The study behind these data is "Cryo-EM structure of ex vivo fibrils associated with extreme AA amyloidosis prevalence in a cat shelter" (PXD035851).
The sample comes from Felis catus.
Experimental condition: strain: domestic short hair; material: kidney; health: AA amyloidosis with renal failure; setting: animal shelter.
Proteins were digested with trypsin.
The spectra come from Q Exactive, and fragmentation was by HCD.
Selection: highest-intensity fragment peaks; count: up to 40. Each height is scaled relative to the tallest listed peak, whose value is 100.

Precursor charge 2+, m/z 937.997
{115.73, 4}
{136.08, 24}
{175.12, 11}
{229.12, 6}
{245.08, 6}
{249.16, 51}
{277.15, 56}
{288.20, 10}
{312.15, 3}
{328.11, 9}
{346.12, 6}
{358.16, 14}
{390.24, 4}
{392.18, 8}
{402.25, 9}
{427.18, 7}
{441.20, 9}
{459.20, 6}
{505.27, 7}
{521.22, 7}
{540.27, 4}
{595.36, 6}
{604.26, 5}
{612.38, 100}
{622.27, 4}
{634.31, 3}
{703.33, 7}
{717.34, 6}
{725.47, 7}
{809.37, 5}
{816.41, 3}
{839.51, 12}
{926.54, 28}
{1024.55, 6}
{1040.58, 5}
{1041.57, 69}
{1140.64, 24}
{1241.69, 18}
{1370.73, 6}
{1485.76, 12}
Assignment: LYIDETVN(deam)SNIPINLR, 0.99
Share of listed intensity explained: 91%
Bond coverage: 13 of 15
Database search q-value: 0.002
Protein: Fibrinogen beta chain (FGB, A0ABI7Z0Z5)
Fragment ions: 136.08: imm. Y, 175.12: y_1, 229.12: ID internal, 245.08: DE internal, 249.16: a_2, 277.15: b_2, 288.20: y_2, 328.11: DET-H2O internal, 346.12: DET internal, 358.16: IDE internal, 390.24: b_3, 392.18: YID internal, 402.25: y_3, 459.20: IDET internal, 505.27: b_4, 521.22: YIDE internal, 595.36: y_5-NH3, 612.38: y_5, 634.31: b_5, 717.34: b_6-H2O, 725.47: y_6, 816.41: b_7-H2O, 839.51: y_7, 926.54: y_8, 1024.55: y_9-NH3, 1041.57: y_9, 1140.64: y_10, 1241.69: y_11, 1370.73: y_12, 1485.76: y_13